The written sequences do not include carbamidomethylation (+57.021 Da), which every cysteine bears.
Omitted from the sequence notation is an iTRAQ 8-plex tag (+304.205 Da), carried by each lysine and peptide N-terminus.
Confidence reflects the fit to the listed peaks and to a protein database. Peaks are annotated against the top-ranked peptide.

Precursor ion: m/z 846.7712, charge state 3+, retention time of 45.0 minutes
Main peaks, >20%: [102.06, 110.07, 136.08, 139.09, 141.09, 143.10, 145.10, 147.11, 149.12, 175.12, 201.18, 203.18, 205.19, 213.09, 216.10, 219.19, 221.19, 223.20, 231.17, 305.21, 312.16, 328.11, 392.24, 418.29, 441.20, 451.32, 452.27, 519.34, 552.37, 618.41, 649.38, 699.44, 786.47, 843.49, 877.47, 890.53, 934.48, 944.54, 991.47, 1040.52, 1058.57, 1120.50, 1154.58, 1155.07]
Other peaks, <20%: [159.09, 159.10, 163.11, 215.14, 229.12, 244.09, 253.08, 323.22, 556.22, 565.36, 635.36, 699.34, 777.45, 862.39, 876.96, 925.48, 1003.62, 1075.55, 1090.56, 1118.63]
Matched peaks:
* 102.06 = immonium E
* 136.08 = immonium Y
* 231.17 = y2
* 312.16 = internal PDV
* 328.11 = internal DPD
* 392.24 = b1
* 441.20 = internal PDVE
* 876.96 = b10^2
* 877.47 = b10^2 isotope
* 925.48 = b11-H2O^2
* 934.48 = b11^2
* 991.47 = b6
* 1040.52 = b13^2
* 1120.50 = b7
* 1154.58 = b15^2
Top hit: SYGSYEELSKDPDVEIV (65%)

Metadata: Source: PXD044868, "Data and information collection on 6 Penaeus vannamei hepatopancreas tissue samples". Taxonomy: Penaeus vannamei. Sample conditions: material: hepatopancreas; treatment: white spot syndrome virus infection; time: 12 h post infection. Protein digestion was performed with trypsin. Instrument | Q Exactive HF.